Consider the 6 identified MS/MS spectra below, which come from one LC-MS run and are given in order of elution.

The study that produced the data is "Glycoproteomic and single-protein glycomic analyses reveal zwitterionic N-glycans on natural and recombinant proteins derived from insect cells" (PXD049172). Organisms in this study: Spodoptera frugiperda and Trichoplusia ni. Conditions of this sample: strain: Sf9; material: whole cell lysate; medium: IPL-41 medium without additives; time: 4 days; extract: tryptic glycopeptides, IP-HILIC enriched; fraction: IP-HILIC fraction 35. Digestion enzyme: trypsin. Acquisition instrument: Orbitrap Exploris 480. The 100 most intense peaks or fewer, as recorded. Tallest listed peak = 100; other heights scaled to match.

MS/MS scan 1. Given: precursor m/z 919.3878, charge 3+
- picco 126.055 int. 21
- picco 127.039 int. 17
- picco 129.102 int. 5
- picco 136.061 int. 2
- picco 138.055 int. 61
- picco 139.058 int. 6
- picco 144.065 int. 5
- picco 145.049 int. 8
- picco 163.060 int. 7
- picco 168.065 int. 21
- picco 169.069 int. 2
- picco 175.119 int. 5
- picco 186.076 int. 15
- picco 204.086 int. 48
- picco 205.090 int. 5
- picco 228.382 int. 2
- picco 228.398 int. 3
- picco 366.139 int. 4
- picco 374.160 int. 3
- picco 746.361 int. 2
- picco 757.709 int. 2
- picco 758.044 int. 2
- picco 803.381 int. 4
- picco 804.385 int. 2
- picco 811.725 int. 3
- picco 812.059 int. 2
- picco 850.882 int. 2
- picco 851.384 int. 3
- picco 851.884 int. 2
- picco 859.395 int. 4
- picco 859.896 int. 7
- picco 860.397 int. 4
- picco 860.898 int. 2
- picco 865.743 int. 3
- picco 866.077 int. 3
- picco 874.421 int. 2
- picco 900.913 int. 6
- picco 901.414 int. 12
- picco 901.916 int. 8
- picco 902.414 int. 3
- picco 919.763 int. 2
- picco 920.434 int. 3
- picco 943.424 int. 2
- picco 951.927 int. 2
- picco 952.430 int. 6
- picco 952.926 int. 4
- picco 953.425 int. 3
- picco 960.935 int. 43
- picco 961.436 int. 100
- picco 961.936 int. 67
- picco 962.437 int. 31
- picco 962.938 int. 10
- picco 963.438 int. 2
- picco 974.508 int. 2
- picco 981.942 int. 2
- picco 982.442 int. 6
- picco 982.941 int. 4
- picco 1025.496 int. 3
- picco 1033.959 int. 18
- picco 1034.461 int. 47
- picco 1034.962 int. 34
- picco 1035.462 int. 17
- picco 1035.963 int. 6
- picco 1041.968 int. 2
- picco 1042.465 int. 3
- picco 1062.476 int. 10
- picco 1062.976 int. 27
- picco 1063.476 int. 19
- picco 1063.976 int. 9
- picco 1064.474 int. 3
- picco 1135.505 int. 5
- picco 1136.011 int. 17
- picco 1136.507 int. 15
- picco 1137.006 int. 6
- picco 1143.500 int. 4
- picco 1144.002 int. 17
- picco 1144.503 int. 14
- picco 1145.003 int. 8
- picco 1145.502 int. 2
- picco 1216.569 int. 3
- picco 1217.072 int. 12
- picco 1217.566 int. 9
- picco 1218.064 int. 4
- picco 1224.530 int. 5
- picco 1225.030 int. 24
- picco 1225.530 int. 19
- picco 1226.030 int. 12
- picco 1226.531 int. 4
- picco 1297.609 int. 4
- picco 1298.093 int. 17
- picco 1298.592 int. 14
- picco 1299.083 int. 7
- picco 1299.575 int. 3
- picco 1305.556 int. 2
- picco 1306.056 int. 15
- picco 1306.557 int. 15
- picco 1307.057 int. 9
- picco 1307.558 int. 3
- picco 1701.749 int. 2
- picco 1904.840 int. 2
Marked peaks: 138.055 oxonium HexNAc fragment, 139.058 oxonium HexNAc fragment isotope, 144.065 oxonium HexNAc fragment, 168.065 oxonium HexNAc-2H2O, 169.069 oxonium HexNAc-2H2O isotope, 175.119 y1, 186.076 oxonium HexNAc-H2O, 204.086 oxonium HexNAc, 205.090 oxonium HexNAc isotope, 366.139 oxonium HexHexNAc, 374.160 b3, 746.361 y6, 803.381 y7, 804.385 y7 isotope, 859.395 Y0(2+), 859.896 Y0(2+) isotope, 860.397 Y0(2+) 2nd isotope, 860.898 Y0(2+) 3rd isotope, 874.421 y8, 960.935 Y1(2+), 1033.959 Y1+Fuc(2+), 1062.476 Y2(2+), 1135.505 Y2+Fuc(2+), 1143.500 Y3(2+), 1224.530 Y4(2+), 1305.556 Y5(2+)
Call: GC(cam)RPTN(HexNAc2Hex3Fuc1)ASAGPLC(cam)SNR
Match probability: 90%
Runners-up: none in contention
Precursor mass error: -4.3 ppm
Explained intensity: 27%
Precursor neutral mass: 2755.142 Da
Order not fixed by the main ion series: G1-R3, P4-S8, P11-N15

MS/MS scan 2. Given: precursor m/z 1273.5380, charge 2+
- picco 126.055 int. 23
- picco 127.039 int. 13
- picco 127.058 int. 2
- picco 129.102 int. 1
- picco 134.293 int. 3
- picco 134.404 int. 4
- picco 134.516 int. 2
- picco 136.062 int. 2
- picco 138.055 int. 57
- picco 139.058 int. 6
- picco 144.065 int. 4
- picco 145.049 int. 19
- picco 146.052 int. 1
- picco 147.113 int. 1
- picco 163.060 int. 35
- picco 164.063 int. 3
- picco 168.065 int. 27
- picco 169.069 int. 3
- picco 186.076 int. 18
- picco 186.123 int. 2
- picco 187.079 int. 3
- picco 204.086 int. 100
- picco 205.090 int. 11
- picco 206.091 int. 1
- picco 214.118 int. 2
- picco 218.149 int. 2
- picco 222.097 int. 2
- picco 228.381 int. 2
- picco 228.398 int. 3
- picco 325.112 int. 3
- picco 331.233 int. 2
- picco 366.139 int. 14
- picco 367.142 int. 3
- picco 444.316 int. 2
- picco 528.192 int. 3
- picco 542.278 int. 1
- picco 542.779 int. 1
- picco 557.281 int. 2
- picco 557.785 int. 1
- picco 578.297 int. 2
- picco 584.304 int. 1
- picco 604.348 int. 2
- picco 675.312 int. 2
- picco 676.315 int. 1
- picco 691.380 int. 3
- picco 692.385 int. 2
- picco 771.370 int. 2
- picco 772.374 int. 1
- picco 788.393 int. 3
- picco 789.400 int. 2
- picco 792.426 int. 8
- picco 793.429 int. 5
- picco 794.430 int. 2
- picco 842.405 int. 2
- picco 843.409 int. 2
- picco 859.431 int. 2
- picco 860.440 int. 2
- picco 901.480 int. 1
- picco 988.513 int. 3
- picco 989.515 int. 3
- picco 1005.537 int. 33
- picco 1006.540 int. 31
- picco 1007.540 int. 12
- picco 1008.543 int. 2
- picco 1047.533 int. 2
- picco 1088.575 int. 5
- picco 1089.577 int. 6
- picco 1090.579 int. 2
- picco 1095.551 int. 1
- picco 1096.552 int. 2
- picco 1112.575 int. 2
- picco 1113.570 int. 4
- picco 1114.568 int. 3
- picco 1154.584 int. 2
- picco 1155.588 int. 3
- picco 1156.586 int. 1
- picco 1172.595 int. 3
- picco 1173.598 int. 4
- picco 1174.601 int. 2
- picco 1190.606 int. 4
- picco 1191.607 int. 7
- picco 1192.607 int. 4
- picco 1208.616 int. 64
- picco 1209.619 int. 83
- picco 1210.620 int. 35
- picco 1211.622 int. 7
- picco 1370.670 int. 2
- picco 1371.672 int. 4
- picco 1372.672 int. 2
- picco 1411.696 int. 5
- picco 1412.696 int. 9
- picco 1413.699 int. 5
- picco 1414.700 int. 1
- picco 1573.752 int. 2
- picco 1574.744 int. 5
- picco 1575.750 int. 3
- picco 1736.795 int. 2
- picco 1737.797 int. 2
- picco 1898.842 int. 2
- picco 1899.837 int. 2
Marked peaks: 129.102 y1-18, 138.055 oxonium HexNAc fragment, 139.058 oxonium HexNAc fragment isotope, 144.065 oxonium HexNAc fragment, 147.113 y1, 168.065 oxonium HexNAc-2H2O, 169.069 oxonium HexNAc-2H2O isotope, 186.076 oxonium HexNAc-H2O, 186.123 a2, 187.079 oxonium HexNAc-H2O isotope, 204.086 oxonium HexNAc, 205.090 oxonium HexNAc isotope, 206.091 oxonium HexNAc 2nd isotope, 214.118 b2, 218.149 y2, 331.233 y3, 366.139 oxonium HexHexNAc, 367.142 oxonium HexHexNAc isotope, 444.316 y4, 528.192 oxonium Hex2HexNAc, 604.348 y5, 675.312 b6, 676.315 b6 isotope, 691.380 y6, 692.385 y6 isotope, 771.370 b7-17, 772.374 b7-17 isotope, 788.393 b7, 789.400 b7 isotope, 792.426 y7, 793.429 y7 isotope, 794.430 y7 2nd isotope, 842.405 b8-17, 843.409 b8-17 isotope, 859.431 b8, 860.440 b8 isotope, 1005.537 Y0, 1006.540 Y0 isotope, 1007.540 Y0 2nd isotope, 1008.543 Y0 3rd isotope, 1208.616 Y1, 1209.619 Y1 isotope, 1210.620 Y1 2nd isotope, 1211.622 Y1 3rd isotope, 1411.696 Y2, 1573.752 Y3
Call: N(HexNAc2Hex7)VTSC(cam)ILAK
Match probability: 90%
Runners-up: none in contention
Precursor mass error: +0.2 ppm
Explained intensity: 72%
Precursor neutral mass: 2545.061 Da
Order not fixed by the main ion series: N1-V2

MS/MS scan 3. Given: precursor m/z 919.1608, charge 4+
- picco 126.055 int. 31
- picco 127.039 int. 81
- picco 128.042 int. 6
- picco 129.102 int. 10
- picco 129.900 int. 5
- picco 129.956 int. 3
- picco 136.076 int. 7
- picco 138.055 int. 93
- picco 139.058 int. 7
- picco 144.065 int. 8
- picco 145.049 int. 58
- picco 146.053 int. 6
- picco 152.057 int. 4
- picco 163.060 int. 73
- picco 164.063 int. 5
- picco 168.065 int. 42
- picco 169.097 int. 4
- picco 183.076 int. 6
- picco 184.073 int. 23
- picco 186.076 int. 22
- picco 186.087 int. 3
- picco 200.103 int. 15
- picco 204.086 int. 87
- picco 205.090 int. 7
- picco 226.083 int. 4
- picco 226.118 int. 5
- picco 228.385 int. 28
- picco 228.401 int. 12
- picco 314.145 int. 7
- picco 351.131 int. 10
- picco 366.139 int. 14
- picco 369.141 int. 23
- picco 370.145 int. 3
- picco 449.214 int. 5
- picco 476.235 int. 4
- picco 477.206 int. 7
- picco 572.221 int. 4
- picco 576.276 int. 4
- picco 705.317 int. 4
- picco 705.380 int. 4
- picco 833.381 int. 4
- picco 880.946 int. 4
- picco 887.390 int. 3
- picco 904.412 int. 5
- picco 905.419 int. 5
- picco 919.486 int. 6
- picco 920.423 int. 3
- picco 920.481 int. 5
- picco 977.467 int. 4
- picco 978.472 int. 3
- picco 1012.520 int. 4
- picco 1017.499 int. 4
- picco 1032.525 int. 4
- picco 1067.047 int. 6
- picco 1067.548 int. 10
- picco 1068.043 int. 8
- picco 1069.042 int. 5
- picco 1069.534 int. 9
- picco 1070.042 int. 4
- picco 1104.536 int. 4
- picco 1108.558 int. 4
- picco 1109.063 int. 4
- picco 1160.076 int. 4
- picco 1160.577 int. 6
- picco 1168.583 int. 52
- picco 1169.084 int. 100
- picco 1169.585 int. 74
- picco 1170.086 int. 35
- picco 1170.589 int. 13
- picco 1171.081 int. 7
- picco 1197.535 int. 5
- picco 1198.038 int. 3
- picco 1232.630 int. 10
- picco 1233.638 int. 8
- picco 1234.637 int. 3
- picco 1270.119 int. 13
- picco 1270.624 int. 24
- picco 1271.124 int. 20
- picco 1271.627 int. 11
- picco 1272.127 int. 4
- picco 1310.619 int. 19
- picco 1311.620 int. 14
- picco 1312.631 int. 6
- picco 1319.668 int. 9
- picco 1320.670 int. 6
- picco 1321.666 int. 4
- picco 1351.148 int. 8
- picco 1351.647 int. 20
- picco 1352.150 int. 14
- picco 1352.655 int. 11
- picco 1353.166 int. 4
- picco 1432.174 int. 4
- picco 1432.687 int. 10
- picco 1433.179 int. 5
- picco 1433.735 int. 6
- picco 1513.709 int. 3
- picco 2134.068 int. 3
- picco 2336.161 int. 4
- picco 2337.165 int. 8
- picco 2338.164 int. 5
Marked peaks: 129.102 y1-18, 136.076 Y immonium, 138.055 oxonium HexNAc fragment, 139.058 oxonium HexNAc fragment isotope, 144.065 oxonium HexNAc fragment, 168.065 oxonium HexNAc-2H2O, 183.076 b2-17, 186.076 oxonium HexNAc-H2O, 200.103 b2, 204.086 oxonium HexNAc, 205.090 oxonium HexNAc isotope, 314.145 b3, 366.139 oxonium HexHexNAc, 449.214 a4, 476.235 y4, 477.206 b4, 576.276 b5, 705.317 b6, 705.380 y6, 833.381 b7, 887.390 b8-17, 904.412 b8, 905.419 b8 isotope, 1012.520 y9-17, 1017.499 b9, 1067.047 Y0(2+), 1067.548 Y0(2+) isotope, 1068.043 Y0(2+) 2nd isotope, 1104.536 b10, 1168.583 Y1(2+), 1169.084 Y1(2+) isotope, 1169.585 Y1(2+) 2nd isotope, 1170.086 Y1(2+) 3rd isotope, 1270.119 Y2(2+), 1270.624 Y2(2+) isotope, 1271.124 Y2(2+) 2nd isotope, 1271.627 Y2(2+) 3rd isotope, 1351.148 Y3(2+), 1351.647 Y3(2+) isotope, 1352.150 Y3(2+) 2nd isotope, 1352.655 Y3(2+) 3rd isotope, 1432.174 Y4(2+), 1432.687 Y4(2+) isotope, 1433.179 Y4(2+) 2nd isotope, 2336.161 Y1, 2337.165 Y1 isotope, 2338.164 Y1 2nd isotope
Call: AQNYVEQALSPN(HexNAc2Hex7)LTKAEEK
Match probability: 90%
Runners-up: none in contention
Precursor mass error: +2.9 ppm
Explained intensity: 59%
Precursor neutral mass: 3672.614 Da
Order not fixed by the main ion series: A1-Q2, P11-L13, T14-K15, A16-K19

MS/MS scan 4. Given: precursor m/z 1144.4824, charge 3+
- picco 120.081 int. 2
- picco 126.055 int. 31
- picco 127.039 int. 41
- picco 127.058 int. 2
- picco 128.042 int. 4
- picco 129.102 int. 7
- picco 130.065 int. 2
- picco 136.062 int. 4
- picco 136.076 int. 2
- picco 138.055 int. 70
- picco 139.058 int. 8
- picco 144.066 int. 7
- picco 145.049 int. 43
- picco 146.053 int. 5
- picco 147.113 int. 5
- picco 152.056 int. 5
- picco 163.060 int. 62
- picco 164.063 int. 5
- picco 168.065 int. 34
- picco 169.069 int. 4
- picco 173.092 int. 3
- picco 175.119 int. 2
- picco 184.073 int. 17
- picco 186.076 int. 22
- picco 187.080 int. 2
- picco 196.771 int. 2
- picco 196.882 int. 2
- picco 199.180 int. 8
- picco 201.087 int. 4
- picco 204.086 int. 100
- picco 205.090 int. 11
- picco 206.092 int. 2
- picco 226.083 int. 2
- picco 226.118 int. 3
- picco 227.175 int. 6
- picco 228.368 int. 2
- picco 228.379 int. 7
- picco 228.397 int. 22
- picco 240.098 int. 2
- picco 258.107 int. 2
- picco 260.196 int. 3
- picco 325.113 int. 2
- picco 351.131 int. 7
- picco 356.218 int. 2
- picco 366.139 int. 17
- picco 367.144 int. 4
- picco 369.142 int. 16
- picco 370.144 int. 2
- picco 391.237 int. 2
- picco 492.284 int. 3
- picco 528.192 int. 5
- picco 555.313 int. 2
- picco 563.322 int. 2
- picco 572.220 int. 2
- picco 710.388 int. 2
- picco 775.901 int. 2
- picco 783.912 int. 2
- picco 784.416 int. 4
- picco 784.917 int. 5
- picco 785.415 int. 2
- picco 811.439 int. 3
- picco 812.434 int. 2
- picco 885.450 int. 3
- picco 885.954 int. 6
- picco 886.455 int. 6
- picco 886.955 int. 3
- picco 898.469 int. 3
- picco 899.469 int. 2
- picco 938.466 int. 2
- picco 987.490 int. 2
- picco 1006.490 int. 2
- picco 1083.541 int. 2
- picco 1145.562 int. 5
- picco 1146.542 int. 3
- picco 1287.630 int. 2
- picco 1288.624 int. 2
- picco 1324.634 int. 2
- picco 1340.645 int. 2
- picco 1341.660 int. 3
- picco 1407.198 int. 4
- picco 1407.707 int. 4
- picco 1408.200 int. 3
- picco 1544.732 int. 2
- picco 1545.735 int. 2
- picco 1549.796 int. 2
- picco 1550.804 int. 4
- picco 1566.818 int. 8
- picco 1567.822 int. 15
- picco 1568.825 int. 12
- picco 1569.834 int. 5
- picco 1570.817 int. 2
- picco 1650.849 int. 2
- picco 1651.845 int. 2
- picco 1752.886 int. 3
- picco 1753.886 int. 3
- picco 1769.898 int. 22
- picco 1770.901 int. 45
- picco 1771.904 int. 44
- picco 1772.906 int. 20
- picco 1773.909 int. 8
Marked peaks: 120.081 F immonium, 129.102 y1-18, 138.055 oxonium HexNAc fragment, 139.058 oxonium HexNAc fragment isotope, 144.066 oxonium HexNAc fragment, 147.113 y1, 168.065 oxonium HexNAc-2H2O, 169.069 oxonium HexNAc-2H2O isotope, 173.092 AT internal, 186.076 oxonium HexNAc-H2O, 187.080 oxonium HexNAc-H2O isotope, 199.180 a2, 204.086 oxonium HexNAc, 205.090 oxonium HexNAc isotope, 206.092 oxonium HexNAc 2nd isotope, 227.175 b2, 240.098 EQ-18 internal, 258.107 EQ internal, 260.196 y2, 356.218 b3, 366.139 oxonium HexHexNAc, 367.144 oxonium HexHexNAc isotope, 391.237 y3, 492.284 y4, 528.192 oxonium Hex2HexNAc, 555.313 b5, 563.322 y5, 710.388 y6, 783.912 Y0(2+), 784.416 Y0(2+) isotope, 784.917 Y0(2+) 2nd isotope, 785.415 Y0(2+) 3rd isotope, 811.439 y7, 885.450 Y1(2+), 898.469 y8, 899.469 y8 isotope, 1083.541 y10, 1340.645 y12, 1341.660 y12 isotope, 1566.818 Y0, 1567.822 Y0 isotope, 1568.825 Y0 2nd isotope, 1569.834 Y0 3rd isotope, 1769.898 Y1, 1770.901 Y1 isotope, 1771.904 Y1 2nd isotope, 1772.906 Y1 3rd isotope
Call: IIEQAN(HexNAc2Hex9)STFATMIK
Match probability: 90%
Runners-up: none in contention
Precursor mass error: -6.2 ppm
Explained intensity: 59%
Precursor neutral mass: 3430.425 Da
Order not fixed by the main ion series: none

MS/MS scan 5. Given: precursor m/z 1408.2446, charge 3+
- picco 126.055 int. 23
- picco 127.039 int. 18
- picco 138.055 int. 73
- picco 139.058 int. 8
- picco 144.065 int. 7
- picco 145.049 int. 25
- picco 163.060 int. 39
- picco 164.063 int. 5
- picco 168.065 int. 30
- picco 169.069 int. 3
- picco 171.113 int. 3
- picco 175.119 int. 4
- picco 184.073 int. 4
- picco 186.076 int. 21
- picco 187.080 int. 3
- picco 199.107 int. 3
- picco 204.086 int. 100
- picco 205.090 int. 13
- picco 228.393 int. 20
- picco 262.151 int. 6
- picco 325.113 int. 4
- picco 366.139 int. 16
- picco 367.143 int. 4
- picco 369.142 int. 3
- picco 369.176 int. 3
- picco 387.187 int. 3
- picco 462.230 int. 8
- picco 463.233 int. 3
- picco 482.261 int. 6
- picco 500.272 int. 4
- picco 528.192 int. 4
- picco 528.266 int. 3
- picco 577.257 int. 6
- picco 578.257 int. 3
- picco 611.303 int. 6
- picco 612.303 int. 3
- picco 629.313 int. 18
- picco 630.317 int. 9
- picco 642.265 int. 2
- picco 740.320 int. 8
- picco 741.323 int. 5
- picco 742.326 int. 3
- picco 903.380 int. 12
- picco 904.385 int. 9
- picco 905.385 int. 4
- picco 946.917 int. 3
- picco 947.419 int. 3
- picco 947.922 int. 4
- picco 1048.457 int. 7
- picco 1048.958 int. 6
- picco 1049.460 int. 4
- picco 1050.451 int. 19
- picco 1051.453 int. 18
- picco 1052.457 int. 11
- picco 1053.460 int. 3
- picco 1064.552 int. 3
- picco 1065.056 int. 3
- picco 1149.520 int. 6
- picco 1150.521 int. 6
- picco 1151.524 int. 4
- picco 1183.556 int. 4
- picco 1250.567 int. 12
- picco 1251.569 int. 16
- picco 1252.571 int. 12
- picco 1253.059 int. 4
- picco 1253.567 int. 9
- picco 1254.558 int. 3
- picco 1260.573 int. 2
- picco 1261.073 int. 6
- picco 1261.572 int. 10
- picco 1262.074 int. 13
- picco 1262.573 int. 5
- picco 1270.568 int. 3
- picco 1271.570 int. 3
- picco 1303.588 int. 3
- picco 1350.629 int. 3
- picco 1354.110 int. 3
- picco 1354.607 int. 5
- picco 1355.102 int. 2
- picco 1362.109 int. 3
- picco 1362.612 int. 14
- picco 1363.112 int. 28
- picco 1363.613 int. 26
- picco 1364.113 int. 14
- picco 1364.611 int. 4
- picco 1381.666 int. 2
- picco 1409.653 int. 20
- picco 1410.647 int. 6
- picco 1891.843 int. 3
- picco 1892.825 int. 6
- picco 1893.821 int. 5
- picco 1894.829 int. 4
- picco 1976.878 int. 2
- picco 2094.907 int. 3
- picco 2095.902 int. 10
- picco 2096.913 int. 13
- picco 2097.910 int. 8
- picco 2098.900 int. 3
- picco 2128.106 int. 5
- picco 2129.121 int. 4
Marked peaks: 138.055 oxonium HexNAc fragment, 139.058 oxonium HexNAc fragment isotope, 144.065 oxonium HexNAc fragment, 168.065 oxonium HexNAc-2H2O, 169.069 oxonium HexNAc-2H2O isotope, 171.113 a2, 175.119 y1, 186.076 oxonium HexNAc-H2O, 187.080 oxonium HexNAc-H2O isotope, 199.107 b2, 204.086 oxonium HexNAc, 205.090 oxonium HexNAc isotope, 262.151 y2, 366.139 oxonium HexHexNAc, 367.143 oxonium HexHexNAc isotope, 369.176 b4-18, 387.187 b4, 462.230 y4, 463.233 y4 isotope, 482.261 b5-18, 500.272 b5, 528.192 oxonium Hex2HexNAc, 528.266 PTSLE internal, 577.257 y5, 578.257 y5 isotope, 611.303 b6-18, 612.303 b6-18 isotope, 629.313 b6, 630.317 b6 isotope, 642.265 PC(cam)GNNV internal, 740.320 y6, 741.323 y6 isotope, 742.326 y6 2nd isotope, 903.380 y7, 904.385 y7 isotope, 905.385 y7 2nd isotope, 1050.451 y8, 1051.453 y8 isotope, 1052.457 y8 2nd isotope, 1053.460 y8 3rd isotope, 1149.520 y9, 1150.521 y9 isotope, 1151.524 y9 2nd isotope, 1250.567 y10, 1251.569 y10 isotope, 1252.571 y10 2nd isotope, 1253.567 y10 3rd isotope, 1260.573 Y0(2+), 1261.073 Y0(2+) isotope, 1261.572 Y0(2+) 2nd isotope, 1262.074 Y0(2+) 3rd isotope, 1270.568 b12, 1271.570 b12 isotope, 1362.109 Y1(2+)
Call: TPTSLEPC(cam)GNN(HexNAc2Hex8)VTVFYYDAESR
Match probability: 90%
Runners-up: none in contention
Precursor mass error: +0.7 ppm
Explained intensity: 60%
Precursor neutral mass: 4221.712 Da
Order not fixed by the main ion series: T1-P2, T3-S4, P7-V12, A19-E20

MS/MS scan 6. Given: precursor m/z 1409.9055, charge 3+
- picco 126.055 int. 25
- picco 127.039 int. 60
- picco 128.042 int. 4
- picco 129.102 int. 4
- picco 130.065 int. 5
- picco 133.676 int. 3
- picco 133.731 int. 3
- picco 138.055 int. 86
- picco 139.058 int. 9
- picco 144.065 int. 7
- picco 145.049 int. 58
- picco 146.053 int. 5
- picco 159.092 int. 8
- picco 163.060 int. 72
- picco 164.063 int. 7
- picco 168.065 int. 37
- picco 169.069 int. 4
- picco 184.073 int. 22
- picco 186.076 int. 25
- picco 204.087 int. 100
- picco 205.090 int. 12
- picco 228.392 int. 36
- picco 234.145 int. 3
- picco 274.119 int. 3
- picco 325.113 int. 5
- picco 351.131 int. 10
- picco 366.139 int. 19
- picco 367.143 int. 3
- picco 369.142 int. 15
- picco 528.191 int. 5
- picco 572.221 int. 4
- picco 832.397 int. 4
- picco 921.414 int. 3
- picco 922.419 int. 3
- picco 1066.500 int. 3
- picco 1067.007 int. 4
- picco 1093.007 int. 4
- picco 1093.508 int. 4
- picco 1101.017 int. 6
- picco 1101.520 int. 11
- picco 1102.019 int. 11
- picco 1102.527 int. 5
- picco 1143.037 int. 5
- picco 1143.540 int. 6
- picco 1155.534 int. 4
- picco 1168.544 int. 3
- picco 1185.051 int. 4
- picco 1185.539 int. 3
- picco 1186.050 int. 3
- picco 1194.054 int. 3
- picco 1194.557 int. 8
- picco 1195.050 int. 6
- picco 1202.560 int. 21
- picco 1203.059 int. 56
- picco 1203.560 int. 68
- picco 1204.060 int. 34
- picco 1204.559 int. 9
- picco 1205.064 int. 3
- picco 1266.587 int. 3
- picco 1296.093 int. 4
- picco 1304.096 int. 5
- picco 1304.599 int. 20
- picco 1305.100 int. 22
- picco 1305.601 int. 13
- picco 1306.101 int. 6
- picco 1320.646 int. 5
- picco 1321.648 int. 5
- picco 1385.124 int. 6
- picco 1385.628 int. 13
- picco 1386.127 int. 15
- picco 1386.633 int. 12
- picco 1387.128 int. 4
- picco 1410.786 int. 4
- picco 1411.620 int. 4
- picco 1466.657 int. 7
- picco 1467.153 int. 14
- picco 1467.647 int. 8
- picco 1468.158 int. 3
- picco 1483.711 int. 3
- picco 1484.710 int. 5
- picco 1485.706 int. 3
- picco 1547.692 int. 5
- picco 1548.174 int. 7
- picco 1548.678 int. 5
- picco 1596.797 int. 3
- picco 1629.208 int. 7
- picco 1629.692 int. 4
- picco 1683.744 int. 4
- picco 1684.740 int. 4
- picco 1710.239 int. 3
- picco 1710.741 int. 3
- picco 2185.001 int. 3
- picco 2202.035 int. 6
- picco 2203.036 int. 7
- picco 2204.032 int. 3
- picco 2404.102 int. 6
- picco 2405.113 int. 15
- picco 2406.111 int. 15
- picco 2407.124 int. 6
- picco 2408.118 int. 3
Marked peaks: 129.102 y1-18, 138.055 oxonium HexNAc fragment, 139.058 oxonium HexNAc fragment isotope, 144.065 oxonium HexNAc fragment, 159.092 W immonium, 168.065 oxonium HexNAc-2H2O, 169.069 oxonium HexNAc-2H2O isotope, 186.076 oxonium HexNAc-H2O, 204.087 oxonium HexNAc, 205.090 oxonium HexNAc isotope, 234.145 y2, 274.119 b2, 366.139 oxonium HexHexNAc, 367.143 oxonium HexHexNAc isotope, 528.191 oxonium Hex2HexNAc, 921.414 b9, 922.419 b9 isotope, 1101.017 Y0(2+), 1101.520 Y0(2+) isotope, 1102.019 Y0(2+) 2nd isotope, 1102.527 Y0(2+) 3rd isotope, 1202.560 Y1(2+), 1203.059 Y1(2+) isotope, 1203.560 Y1(2+) 2nd isotope, 1204.060 Y1(2+) 3rd isotope, 1304.096 Y2(2+), 1385.124 Y3(2+), 1385.628 Y3(2+) isotope, 1386.127 Y3(2+) 2nd isotope, 1386.633 Y3(2+) 3rd isotope, 1683.744 b15, 1684.740 b15 isotope, 2404.102 Y1, 2405.113 Y1 isotope, 2406.111 Y1 2nd isotope, 2407.124 Y1 3rd isotope
Call: WSSGGDAFLYSFEHVGN(HexNAc2Hex10)LSK
Match probability: 90%
Runners-up: none in contention
Precursor mass error: -3.5 ppm
Explained intensity: 51%
Precursor neutral mass: 4226.695 Da
Order not fixed by the main ion series: W1-S2, S3-L9, Y10-V15, G16-L18, S19-K20